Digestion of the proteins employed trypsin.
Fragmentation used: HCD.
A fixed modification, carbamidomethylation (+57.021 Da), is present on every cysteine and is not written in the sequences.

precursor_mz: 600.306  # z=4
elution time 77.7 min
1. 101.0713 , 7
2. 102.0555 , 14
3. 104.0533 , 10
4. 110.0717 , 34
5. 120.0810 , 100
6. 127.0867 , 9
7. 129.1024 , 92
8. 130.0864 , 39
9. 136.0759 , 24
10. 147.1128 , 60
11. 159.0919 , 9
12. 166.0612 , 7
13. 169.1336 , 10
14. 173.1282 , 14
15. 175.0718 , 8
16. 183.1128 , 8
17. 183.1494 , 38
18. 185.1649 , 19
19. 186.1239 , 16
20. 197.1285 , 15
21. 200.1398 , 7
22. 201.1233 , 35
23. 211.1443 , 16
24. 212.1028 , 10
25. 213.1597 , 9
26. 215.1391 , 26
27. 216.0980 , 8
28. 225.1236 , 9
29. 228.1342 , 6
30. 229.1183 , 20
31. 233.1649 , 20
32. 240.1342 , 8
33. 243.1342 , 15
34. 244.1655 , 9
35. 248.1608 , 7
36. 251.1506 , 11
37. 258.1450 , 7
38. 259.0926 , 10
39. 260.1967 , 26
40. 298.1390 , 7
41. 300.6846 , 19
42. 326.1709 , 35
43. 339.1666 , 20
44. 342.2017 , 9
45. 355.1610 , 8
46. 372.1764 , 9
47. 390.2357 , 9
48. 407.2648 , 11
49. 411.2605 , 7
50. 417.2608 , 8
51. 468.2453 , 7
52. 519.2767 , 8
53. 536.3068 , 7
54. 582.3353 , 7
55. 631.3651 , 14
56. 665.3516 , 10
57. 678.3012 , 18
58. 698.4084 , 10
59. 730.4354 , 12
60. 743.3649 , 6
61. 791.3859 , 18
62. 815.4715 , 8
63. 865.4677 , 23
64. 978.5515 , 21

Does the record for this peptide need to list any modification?
No modification to report.

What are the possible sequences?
{"IFRQMDTNNDGKLSLEEFIK": 0.99}

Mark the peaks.
y1 +K (147.11), y2 +I (260.20), y3 +F (407.26), y4 +E (536.31), y5 +E (665.35), y7 +SL (865.47), y8 +L (978.55), y10^2 +GK (582.34), b3 +IFR (417.26), b6 +QMD (791.39), y1-H2O (129.10), y1-NH3 (130.09), y3-NH3 (390.24), y4-NH3 (519.28), a2 (233.16), internal LEE (372.18), immonium Q (101.07), immonium E (102.06), immonium M (104.05), immonium F (120.08)

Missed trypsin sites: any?
2 missed: after R3 and K12.

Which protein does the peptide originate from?
Hippocalcin-like protein 1 (Hpcal1, P62748), residues 152 to 171.

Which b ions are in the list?
b3 and b6.